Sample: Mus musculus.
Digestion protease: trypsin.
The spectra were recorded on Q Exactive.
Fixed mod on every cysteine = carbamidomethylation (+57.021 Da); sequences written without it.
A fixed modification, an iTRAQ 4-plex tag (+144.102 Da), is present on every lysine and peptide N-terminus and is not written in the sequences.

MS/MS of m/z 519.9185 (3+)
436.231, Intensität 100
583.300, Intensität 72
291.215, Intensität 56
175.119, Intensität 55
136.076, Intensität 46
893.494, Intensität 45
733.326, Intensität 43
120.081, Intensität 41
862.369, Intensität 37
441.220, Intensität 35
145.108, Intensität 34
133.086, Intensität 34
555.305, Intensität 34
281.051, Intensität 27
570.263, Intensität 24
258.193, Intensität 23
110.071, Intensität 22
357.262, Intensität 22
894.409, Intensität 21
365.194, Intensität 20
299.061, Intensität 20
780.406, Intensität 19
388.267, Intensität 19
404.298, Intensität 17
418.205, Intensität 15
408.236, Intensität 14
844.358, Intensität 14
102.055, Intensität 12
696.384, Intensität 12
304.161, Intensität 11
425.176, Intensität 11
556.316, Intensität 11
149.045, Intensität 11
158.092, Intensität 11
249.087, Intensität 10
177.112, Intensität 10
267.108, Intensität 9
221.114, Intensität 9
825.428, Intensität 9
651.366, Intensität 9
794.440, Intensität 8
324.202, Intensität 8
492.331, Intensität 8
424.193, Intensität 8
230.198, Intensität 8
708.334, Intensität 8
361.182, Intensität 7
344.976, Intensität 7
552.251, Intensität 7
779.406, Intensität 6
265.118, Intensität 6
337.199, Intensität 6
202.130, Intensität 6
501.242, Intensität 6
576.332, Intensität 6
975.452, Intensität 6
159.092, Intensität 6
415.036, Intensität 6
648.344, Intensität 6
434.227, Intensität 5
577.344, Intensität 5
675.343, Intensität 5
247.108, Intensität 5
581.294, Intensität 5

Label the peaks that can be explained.
imm E at 102.055 | imm H at 110.071 | imm F at 120.081 | imm Y at 136.076 | cleaved tag at 145.108 | y1-NH3 at 158.092 | y1 at 175.119 | b1 at 202.130 | y3++ at 221.114 | internal-EH at 267.108 | y2 at 304.161 | a2 at 337.199 | b2 at 365.194 | a3 at 408.236 | y3-NH3 at 424.193 | b3 at 436.231 | y3 at 441.220 | y4-H2O at 552.251 | a4 at 555.305 | y4 at 570.263 | b4 at 583.300 | b5 at 696.384 | y5 at 733.326 | b6 at 825.428 | y6-H2O at 844.358 | y6 at 862.369 | y7 at 975.452

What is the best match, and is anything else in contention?
GYAFIEYEHER
Certainty: 0.99
Not ruled out: none

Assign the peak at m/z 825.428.
The signal at m/z 825.428 corresponds to b6, namely the first 6 residues (GYAFIE), charge 1+.

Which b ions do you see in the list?
b1, b2, b3, b4, b5 and b6.

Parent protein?
U1 small nuclear ribonucleoprotein 70 kDa (Snrnp70, Q62376), residues 145 to 155.

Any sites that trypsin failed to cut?
Count: 0.